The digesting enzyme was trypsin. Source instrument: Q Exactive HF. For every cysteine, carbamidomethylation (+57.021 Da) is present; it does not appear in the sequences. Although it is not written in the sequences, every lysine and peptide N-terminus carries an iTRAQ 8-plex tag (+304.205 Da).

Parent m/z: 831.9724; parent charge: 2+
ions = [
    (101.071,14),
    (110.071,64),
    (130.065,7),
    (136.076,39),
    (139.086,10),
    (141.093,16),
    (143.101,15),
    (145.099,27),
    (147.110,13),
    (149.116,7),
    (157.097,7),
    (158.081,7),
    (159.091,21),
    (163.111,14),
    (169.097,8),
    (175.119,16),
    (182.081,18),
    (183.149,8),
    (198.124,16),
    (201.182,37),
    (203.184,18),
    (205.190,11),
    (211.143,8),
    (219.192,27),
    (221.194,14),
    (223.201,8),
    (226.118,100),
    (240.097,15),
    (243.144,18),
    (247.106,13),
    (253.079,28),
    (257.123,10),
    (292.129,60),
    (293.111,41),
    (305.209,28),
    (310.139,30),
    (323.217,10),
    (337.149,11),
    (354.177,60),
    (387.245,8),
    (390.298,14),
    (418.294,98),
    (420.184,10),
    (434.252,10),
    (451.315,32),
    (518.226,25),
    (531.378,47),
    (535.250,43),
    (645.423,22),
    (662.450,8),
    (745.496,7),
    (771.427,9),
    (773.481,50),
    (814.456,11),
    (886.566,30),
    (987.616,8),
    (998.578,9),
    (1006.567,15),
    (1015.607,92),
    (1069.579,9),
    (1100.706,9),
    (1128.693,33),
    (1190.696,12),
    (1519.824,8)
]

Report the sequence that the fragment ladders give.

The precursor at m/z 831.9724 with charge 2+ has a neutral mass of 1661.930 Da.

Series: y; read from: C-terminus; start: water plus a proton (19.018):
y1 182.081: +163.063 = Y
y2 310.139: +128.058 = Q
y4 535.250: +225.111 = a gap (could be P + Q, in either order)
From the last y ion to the intact peptide (MH+): 1127.69 = residues not identified by this step

b ladder, starting at 1.007 for a proton, read from the N-terminus:
b1 418.294: +417.287 = L/I with the terminal +304.21
b2 531.378: +113.084 = L/I
b3 645.423: +114.045 = N
b4 773.481: +128.058 = Q
b5 886.566: +113.085 = L/I
b6 1015.607: +129.041 = E
b7 1128.693: +113.086 = L/I

Putting the steps together: LLNQLEL<225.111>QY. This is not a full sequence. Any L could be I.

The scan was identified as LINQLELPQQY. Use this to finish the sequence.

225.111: PQ, 225.111 by calculation
Calculated mass 1661.930 Da; observed 1661.930 Da.

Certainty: 99%
Fragment ions:
immonium Q: 101.071
immonium Y: 136.076
y(1): 182.081
y(2)-H2O: 292.129
y(2)-NH3: 293.111
y(2): 310.139
PQQ internal: 354.177
a(1): 390.298
b(1): 418.294
y(3)-H2O: 420.184
y(4)-NH3: 518.226
b(2): 531.378
y(4): 535.250
b(3): 645.423
b(4): 773.481
b(5): 886.566
a(6): 987.616
b(6)-NH3: 998.578
b(6): 1015.607
b(7): 1128.693